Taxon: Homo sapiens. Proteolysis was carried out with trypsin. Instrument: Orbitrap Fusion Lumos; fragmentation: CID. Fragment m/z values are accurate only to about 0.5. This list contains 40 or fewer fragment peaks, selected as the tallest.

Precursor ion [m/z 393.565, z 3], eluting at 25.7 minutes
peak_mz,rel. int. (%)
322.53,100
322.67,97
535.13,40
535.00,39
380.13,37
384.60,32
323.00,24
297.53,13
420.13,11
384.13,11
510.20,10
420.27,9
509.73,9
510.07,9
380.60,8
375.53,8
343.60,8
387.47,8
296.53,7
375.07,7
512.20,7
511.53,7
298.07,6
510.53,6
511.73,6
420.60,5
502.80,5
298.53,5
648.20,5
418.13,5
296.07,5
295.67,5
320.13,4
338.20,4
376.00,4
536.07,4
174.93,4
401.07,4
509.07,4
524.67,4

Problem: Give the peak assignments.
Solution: y5(2+) (322.53); b2 (535.13); y6(2+) (380.13); b1 (420.13); b6(2+) (502.80); b3 (648.20); y3 (418.13); b2 isotope (536.07); y1 (174.93)

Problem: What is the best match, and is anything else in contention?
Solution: [+304.2071]-DDILSRR, probable, 95%

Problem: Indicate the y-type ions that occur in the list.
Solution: y1, y3, y5 and y6.

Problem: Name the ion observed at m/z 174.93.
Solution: Assignment for m/z 174.93: y1, i.e. the last residue (R), charge 1+.